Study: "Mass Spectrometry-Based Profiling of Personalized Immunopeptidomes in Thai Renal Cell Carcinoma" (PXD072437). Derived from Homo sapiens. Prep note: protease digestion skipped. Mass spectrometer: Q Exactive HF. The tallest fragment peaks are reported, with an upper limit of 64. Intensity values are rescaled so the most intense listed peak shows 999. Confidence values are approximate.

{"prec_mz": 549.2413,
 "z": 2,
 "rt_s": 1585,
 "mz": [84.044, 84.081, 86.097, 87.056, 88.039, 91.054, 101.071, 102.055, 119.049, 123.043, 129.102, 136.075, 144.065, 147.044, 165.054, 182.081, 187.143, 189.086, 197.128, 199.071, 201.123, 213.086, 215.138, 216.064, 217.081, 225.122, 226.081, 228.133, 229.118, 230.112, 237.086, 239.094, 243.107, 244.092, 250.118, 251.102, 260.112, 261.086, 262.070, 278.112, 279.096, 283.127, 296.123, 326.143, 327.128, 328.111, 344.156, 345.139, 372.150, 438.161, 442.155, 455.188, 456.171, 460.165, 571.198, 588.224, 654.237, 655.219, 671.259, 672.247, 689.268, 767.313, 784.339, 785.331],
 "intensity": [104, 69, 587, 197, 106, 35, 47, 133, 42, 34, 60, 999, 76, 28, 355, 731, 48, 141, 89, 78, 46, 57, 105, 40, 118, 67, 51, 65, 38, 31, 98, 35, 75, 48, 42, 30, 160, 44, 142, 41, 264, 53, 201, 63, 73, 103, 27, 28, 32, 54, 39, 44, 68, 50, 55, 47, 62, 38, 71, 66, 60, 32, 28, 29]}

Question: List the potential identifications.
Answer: DTENQTLNY
Probability correct: 99%

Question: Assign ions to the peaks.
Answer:
ion	m/z
Imm-E-H2O	84.044
Imm-L/I	86.097
Imm-N	87.056
a1	88.039
Imm-Q	101.071
Imm-E	102.055
Imm-Y	136.075
y1	182.081
internal-TL-CO	187.143
a2	189.086
internal-TL-H2O	197.128
b2-H2O	199.071
internal-TL	215.138
b2	217.081
internal-EN-H2O	226.081
internal-LN	228.133
internal-QT	230.112
internal-NQ	243.107
internal-EN	244.092
y2-H2O	278.112
y2-NH3	279.096
y2	296.123
internal-NQT-H2O	326.143
internal-TEN-H2O	327.128
b3-H2O	328.111
internal-NQT	344.156
internal-TEN	345.139
internal-ENQ	372.150
b4-H2O	442.155
b4	460.165
b5-NH3	571.198
b5	588.224
b6-H2O	671.259
b6-NH3	672.247
b6	689.268
b7-H2O	784.339
b7-NH3	785.331